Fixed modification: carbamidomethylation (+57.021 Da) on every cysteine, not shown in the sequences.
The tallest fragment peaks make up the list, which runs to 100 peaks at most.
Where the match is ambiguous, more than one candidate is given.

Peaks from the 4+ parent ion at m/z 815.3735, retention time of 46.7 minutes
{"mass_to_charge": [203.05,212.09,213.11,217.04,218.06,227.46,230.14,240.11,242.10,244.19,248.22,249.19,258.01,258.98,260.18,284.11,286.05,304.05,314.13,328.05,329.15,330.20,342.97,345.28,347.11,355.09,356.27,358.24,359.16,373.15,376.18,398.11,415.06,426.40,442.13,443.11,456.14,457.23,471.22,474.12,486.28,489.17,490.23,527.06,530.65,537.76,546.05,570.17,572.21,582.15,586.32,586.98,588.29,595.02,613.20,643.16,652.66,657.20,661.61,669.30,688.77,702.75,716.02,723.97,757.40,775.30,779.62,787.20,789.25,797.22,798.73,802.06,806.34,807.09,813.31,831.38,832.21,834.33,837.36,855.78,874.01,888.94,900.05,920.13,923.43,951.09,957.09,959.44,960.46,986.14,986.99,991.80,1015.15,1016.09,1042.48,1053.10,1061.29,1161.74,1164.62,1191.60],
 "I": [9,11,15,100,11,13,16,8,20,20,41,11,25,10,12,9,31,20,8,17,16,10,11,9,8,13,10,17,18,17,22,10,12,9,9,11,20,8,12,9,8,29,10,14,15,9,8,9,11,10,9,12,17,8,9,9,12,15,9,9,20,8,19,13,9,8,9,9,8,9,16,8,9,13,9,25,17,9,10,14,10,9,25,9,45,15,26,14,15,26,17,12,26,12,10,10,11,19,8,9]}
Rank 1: TDSSTAMQDMREEAMQAADETKDQVLQTK
Est. probability: 99%
Modified residues: none | Formula: C129H216N38O54S3 | Calculated monoisotopic mass: 3257.4486 Da | Precursor mass error: +5.0 ppm | Explained intensity: 30% | Bond coverage: 11 of 28 | Protein: Uncharacterized protein YtxH (ytxH, P40780) | Protein's organism: Bacillus subtilis | Precursor neutral mass: 3257.465 Da | Order not shown by the fragments: T1-D2, S4-T5, A6-D9, M10-E13, A14-T21, D23-Q24, T28-K29
Peak labels: b2 (217.04); y2 (248.22); b3-H2O (286.05); b3 (304.05); y3-NH3 or y6²⁺ (359.16); y3 (376.18); b5-H2O (474.12); y4 (489.17); y4 M+1 (490.23); y5 (588.29); y7 (831.38); y7 M+1 (832.21); y16²⁺ (888.94); y24³⁺ (923.43); y8 (959.44); y9-H2O (1042.48); y20²⁺ (1161.74)

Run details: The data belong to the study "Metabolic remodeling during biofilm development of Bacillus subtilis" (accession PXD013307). This one is from Bacillus subtilis subsp. subtilis NCIB 3610 = ATCC 6051 = DSM 10. Peptides were generated by digestion with trypsin. The method of fragmentation was HCD. MS2 resolution: low (0.5 m/z tolerance).